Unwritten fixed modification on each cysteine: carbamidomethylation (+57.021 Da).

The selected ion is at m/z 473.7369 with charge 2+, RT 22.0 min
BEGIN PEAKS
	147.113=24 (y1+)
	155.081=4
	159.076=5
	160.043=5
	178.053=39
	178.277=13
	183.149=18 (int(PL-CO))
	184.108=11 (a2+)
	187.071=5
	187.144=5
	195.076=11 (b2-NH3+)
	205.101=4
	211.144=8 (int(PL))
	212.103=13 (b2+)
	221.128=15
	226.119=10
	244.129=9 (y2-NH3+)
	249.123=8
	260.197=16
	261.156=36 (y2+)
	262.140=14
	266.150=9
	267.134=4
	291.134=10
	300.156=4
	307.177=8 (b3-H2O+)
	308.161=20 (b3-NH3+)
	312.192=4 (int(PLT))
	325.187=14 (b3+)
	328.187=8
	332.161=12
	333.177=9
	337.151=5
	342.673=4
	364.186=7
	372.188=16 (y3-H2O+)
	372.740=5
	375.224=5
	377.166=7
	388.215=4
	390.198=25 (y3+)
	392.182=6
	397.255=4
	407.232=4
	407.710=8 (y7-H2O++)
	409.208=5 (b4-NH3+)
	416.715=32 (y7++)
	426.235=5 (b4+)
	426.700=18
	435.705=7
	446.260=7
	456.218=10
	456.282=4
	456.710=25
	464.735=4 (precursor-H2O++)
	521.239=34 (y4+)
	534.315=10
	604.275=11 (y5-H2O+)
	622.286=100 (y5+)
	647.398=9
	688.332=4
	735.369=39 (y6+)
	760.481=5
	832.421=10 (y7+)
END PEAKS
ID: NPLTMENK
Confidence in the match: confident
Competing matches: none found
Molecular formula: C39H67N11O14S
Calculated monoisotopic mass: 945.4590 Da
Mass error: +0.3 ppm
Share of listed intensity explained: 57%
Backbone bonds with an ion: 7 of 7
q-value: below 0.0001
Measured neutral mass: 945.459 Da
Order not shown by the fragments: none

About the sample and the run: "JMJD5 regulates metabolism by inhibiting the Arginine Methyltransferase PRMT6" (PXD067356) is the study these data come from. Organisms in this study: Homo sapiens and Mus musculus. Conditions of this sample: genotype: JMJD5 catalytically dead mutant. Digest: trypsin. Acquisition: HCD on Orbitrap Fusion Lumos.